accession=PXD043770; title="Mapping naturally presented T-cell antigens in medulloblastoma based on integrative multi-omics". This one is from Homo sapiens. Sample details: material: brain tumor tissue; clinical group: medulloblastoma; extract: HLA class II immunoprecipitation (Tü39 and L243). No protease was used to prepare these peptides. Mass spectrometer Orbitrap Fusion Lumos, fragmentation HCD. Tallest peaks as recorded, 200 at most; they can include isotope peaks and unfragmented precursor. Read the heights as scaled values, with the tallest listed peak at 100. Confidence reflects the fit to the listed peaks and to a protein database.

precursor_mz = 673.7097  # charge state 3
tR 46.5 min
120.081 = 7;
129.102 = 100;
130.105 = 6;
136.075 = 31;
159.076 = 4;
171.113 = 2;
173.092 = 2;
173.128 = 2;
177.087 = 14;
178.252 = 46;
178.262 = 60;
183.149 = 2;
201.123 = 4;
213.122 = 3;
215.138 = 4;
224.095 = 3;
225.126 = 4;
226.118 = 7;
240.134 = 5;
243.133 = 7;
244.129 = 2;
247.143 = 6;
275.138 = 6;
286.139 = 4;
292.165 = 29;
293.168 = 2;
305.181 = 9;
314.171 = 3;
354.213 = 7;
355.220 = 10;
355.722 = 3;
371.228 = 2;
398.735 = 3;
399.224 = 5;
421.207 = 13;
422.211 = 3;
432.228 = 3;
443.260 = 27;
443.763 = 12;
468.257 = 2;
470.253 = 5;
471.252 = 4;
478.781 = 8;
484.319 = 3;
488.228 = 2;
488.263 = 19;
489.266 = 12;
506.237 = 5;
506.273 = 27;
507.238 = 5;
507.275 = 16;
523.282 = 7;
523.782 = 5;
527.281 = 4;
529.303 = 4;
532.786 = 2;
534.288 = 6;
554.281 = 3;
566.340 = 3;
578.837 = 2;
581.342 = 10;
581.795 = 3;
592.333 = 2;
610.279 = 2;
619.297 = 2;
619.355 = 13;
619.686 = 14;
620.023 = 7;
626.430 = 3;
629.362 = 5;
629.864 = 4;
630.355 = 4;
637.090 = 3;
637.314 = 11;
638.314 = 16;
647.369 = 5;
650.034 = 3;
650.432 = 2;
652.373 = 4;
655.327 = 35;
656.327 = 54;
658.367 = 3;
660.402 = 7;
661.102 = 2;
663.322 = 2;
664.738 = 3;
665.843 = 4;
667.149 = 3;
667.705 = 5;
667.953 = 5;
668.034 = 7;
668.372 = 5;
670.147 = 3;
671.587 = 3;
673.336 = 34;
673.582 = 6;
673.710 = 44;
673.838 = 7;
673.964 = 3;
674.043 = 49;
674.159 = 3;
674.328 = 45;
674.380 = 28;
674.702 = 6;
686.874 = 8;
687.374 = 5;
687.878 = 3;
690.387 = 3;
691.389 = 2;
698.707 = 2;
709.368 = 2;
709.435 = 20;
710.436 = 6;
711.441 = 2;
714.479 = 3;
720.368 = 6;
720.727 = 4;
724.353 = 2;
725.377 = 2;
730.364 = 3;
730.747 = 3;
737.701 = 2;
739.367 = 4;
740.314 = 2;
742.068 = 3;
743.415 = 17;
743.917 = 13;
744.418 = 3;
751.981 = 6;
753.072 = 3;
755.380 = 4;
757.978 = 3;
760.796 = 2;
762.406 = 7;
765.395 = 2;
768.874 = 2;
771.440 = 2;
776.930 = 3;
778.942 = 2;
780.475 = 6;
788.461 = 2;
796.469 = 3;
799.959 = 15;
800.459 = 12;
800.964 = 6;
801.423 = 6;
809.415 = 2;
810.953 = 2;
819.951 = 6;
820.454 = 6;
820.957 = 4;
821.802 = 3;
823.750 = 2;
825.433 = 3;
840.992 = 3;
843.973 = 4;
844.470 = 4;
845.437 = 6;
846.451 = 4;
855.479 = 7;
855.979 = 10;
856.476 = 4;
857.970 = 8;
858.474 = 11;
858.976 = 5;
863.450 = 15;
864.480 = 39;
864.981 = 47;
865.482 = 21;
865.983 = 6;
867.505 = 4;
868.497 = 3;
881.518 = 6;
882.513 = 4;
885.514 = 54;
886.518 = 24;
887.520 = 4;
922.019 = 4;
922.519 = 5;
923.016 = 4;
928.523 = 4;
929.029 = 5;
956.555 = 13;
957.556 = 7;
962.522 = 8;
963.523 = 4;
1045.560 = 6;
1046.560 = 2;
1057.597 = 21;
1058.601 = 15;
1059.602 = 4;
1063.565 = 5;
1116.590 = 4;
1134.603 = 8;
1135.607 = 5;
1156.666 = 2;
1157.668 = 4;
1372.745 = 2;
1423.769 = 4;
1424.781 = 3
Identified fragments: 136.075 = imm. Y, 159.076 = y2-H2O, 173.092 = internal-TA, 177.087 = y2, 201.123 = y4-NH3++, 215.138 = internal-EL-CO, 226.118 = internal-PQ, 243.133 = internal-EL, 275.138 = b2-NH3, 292.165 = b2, 293.168 = b2 iso1, 305.181 = y3, 354.213 = internal-PQK, 371.228 = internal-KEL, 421.207 = b3, 422.211 = b3 iso1, 432.228 = b7++, 443.260 = y8++, 443.763 = y8++ iso1, 468.257 = internal-PQKN, 478.781 = y9++, 523.282 = b9-H2O++, 523.782 = b9-H2O++ iso1, 529.303 = y10++, 534.288 = b4, 578.837 = y11++, 581.342 = internal-PQKNL, 619.355 = y17+++, 619.686 = y17+++ iso1, 620.023 = y17+++ iso2, 629.362 = y12++, 629.864 = y12++ iso1, 630.355 = b5-NH3, 647.369 = b5, 660.402 = y6, 667.705 = precursor-H2O+++, 668.034 = precursor-NH3+++, 668.372 = precursor-NH3+++ iso1, 673.710 = precursor+++, 674.043 = precursor+++ iso1, 674.380 = precursor+++ iso2, 686.874 = y13++, 687.374 = y13++ iso1, 687.878 = y13++ iso2, 709.435 = internal-PQKNLK, 710.436 = internal-PQKNLK iso1, 711.441 = internal-PQKNLK iso2, 743.415 = y14++, 743.917 = y14++ iso1, 744.418 = y14++ iso2, 762.406 = b6, 771.440 = y7-NH3, 788.461 = y7, 799.959 = y15++, 800.459 = y15++ iso1, 800.964 = y15++ iso2, 801.423 = b14++, 845.437 = b7-H2O, 855.479 = y16-H2O++, 855.979 = y16-H2O++ iso1, 856.476 = y16-H2O++ iso2, 857.970 = b15++, 858.474 = b15++ iso1, 858.976 = b15++ iso2, 863.450 = b7, 864.480 = y16++, 864.981 = y16++ iso1, 865.482 = y16++ iso2, 865.983 = y16++ iso3, 867.505 = y8-H2O, 885.514 = y8, 886.518 = y8 iso1, 887.520 = y8 iso2, 922.019 = b16++, 922.519 = b16++ iso1, 923.016 = b16++ iso2, 928.523 = y17++, 929.029 = y17++ iso1, 956.555 = y9, 957.556 = y9 iso1, 962.522 = b8, 963.523 = b8 iso1, 1045.560 = b9-H2O, 1046.560 = b9-H2O iso1, 1057.597 = y10, 1058.601 = y10 iso1, 1059.602 = y10 iso2, 1063.565 = b9, 1116.590 = b10-H2O, 1134.603 = b10, 1135.607 = b10 iso1, 1156.666 = y11, 1372.745 = y13
Proposed sequence: YKELLDTVTAPQKNLKSA
Assignment confidence: near certain
Alternative assignments: none found
Elemental formula: C90H151N23O29 | Calculated mass: 2018.1048 Da | Precursor error: +1.2 ppm | Explained intensity: 54% | Bonds covered: 15 of 17 | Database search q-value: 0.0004 | From protein: Pigment epithelium-derived factor (SERPINF1, P36955) | Residues: 122-139 | Observed mass: 2018.107 Da | Order taken from the database: K13-N14, S17-A18